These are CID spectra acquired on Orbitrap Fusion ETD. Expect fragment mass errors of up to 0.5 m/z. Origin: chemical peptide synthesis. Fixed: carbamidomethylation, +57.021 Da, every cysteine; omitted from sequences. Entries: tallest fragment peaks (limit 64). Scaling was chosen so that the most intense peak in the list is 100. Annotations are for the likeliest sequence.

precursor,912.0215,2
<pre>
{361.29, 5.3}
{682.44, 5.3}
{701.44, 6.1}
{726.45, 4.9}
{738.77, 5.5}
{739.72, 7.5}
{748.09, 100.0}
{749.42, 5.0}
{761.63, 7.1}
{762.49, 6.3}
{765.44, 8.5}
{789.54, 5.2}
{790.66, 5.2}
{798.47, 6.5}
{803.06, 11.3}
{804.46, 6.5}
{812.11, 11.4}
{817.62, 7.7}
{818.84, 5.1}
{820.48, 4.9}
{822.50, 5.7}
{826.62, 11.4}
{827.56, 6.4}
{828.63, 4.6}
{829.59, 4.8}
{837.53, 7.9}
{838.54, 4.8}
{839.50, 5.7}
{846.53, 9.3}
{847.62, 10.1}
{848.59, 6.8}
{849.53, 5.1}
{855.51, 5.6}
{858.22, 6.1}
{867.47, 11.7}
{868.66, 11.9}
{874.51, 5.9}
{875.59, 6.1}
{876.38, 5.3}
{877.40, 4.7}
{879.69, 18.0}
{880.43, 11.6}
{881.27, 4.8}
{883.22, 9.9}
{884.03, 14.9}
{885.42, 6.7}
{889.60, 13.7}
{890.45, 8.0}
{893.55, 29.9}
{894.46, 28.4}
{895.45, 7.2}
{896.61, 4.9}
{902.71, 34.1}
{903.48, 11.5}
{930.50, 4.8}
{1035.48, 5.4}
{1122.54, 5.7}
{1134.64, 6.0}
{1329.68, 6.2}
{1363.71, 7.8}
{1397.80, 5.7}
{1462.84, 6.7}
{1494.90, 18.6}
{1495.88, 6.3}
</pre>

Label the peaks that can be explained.
* 361.29 = y3
* 701.44 = y6
* 829.59 = y7
* 930.50 = y8
* 1397.80 = y12
* 1494.90 = y13
* 748.09 = y13++
* 812.11 = y14++
* 855.51 = y15++
* 765.44 = b7
* 893.55 = b8
* 1122.54 = b10
* 1363.71 = b12
* 1462.84 = b13
* 803.06 = y14-H2O++
* 875.59 = b8-H2O
* 846.53 = b15++ or y15-H2O++
* 902.71 = parent-H2O++
* 1495.88 = y13 13C

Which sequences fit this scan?
LSQPPLEQTQLQVKTL, probability 0.99

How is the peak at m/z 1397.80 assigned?
At m/z 1397.80 the ion is y12, which denotes the last 12 residues (PLEQTQLQVKTL), charge 1+.